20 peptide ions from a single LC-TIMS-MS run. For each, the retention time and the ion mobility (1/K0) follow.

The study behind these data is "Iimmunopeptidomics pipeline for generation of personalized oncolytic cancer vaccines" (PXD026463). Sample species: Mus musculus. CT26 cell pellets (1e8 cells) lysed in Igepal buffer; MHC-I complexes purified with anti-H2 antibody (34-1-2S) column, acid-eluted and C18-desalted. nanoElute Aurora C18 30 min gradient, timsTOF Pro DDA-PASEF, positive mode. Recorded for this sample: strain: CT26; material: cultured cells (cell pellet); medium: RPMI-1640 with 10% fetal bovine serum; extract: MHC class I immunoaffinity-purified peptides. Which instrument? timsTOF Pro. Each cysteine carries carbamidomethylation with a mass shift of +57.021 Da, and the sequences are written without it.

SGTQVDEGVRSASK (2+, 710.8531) RT 8.9 min; 1/K0 = 1.038
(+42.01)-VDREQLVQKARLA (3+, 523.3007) RT 16.9 min; 1/K0 = 0.852
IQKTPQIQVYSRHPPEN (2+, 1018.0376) RT 12.4 min; 1/K0 = 1.234
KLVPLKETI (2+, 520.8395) RT 15.8 min; 1/K0 = 0.894
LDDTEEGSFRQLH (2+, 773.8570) RT 16.4 min; 1/K0 = 1.064
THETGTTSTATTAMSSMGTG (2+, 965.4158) RT 14.5 min; 1/K0 = 1.181
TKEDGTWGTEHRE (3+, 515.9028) RT 3.4 min; 1/K0 = 0.835
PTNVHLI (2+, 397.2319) RT 16.6 min; 1/K0 = 0.790
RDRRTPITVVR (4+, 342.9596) RT 8.9 min; 1/K0 = 0.727
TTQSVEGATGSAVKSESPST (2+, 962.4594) RT 12.8 min; 1/K0 = 1.167
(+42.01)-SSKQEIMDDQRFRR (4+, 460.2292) RT 12.0 min; 1/K0 = 0.764
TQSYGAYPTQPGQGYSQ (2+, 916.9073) RT 16.4 min; 1/K0 = 1.138
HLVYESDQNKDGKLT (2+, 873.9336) RT 10.5 min; 1/K0 = 1.151
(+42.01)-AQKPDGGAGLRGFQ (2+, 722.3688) RT 15.6 min; 1/K0 = 1.004
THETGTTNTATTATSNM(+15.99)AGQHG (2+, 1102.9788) RT 3.6 min; 1/K0 = 1.239
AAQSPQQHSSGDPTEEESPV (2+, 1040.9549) RT 12.4 min; 1/K0 = 1.178
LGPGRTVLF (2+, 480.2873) RT 20.8 min; 1/K0 = 0.841
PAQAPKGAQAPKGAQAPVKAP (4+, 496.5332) RT 19.8 min; 1/K0 = 0.886
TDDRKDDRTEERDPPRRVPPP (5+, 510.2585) RT 9.2 min; 1/K0 = 0.827
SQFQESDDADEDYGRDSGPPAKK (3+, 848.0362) RT 11.3 min; 1/K0 = 1.025